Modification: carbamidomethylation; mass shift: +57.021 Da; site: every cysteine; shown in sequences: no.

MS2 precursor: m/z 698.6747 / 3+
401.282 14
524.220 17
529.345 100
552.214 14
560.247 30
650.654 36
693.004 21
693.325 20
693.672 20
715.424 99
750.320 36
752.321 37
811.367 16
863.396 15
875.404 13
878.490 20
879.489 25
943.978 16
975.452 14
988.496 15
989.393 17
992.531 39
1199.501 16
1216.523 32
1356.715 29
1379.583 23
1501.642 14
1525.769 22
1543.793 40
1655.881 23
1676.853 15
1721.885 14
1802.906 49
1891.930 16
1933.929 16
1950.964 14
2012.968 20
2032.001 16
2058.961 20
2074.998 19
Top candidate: GSM(ox)M(ox)LWHNLNYWQLLR - firm, 99%
Chemical formula: C95H140N26O24S2
Intensity explained: 55%
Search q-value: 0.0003
Taxon: Mus musculus
Precursor neutral mass: 2093.002 Da
What each peak is: y3 401.282; y4 529.345; y5 715.424; y6 878.490; y7 992.531; y10 1356.715; y12 1655.881; y13 1802.906; y14³⁺ 650.654; b5 552.214; b8 989.393; b10 1216.523; b11 1379.583; y11-NH3 1525.769; b10-NH3 1199.501; a5 524.220; parent-NH3³⁺ 693.004

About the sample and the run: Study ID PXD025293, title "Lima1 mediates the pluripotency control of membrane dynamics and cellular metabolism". Organism(s): Mus musculus. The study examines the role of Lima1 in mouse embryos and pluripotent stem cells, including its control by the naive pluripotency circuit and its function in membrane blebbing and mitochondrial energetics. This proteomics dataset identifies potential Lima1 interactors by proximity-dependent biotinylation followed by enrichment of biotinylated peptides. Conditions of this sample: treatment: proximity-dependent biotinylation of Lima1 interactors; extract: anti-biotin antibody enrichment of biotinylated peptides. The sample was digested using trypsin. Instrument | timsTOF Pro. Fragments with a clear isotope pattern were recalculated as singly charged ions.